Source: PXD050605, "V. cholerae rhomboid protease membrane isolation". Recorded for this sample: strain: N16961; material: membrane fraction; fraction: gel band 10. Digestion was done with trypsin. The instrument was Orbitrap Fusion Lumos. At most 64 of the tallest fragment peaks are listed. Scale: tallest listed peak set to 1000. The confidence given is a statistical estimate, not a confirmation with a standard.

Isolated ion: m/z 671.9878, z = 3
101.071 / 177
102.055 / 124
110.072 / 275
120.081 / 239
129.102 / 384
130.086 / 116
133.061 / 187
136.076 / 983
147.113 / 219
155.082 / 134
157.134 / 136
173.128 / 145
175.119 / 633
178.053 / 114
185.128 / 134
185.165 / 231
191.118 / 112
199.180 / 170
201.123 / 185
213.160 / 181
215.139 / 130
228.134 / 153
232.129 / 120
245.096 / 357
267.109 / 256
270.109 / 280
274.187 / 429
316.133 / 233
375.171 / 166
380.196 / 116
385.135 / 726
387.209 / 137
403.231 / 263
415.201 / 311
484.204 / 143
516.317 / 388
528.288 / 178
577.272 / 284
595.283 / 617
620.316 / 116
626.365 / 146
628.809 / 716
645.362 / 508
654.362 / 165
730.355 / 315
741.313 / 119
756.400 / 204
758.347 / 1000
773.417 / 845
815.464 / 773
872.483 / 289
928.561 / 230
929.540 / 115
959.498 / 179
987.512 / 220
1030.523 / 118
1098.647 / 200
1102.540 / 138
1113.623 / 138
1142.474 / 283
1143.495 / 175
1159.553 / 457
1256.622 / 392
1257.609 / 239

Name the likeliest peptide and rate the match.
HEIGSAYPGDDVQEIEVR - confident

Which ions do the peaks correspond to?
Q immonium 101.07; E immonium 102.06; H immonium 110.07; Y immonium 136.08; internal PG 155.08; y1 175.12; internal VQ 228.13; b2 267.11; internal PGD 270.11; y2 274.19; b3 380.20; internal PGDD 385.14; y6++ 387.21; y3 403.23; internal PGDDV 484.20; y4 516.32; b6-H2O 577.27; b6 595.28; y11++ 628.81; y5 645.36; a7 730.36; b14-NH3++ 741.31; b7 758.35; y6 773.42; y7 872.48; y8 987.51; y9 1102.54; b11 1142.47; y10 1159.55; y11 1256.62

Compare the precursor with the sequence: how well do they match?
Error in ppm: -1.2 (calculated m/z 671.9886).

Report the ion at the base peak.
The ion b7 gives the peak at m/z 758.347; it corresponds to the first 7 residues (HEIGSAY), charge 1+.

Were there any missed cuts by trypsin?
Zero missed sites.

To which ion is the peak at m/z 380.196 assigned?
The peak at m/z 380.196 is assigned to b3, which represents the first 3 residues (HEI), charge 1+.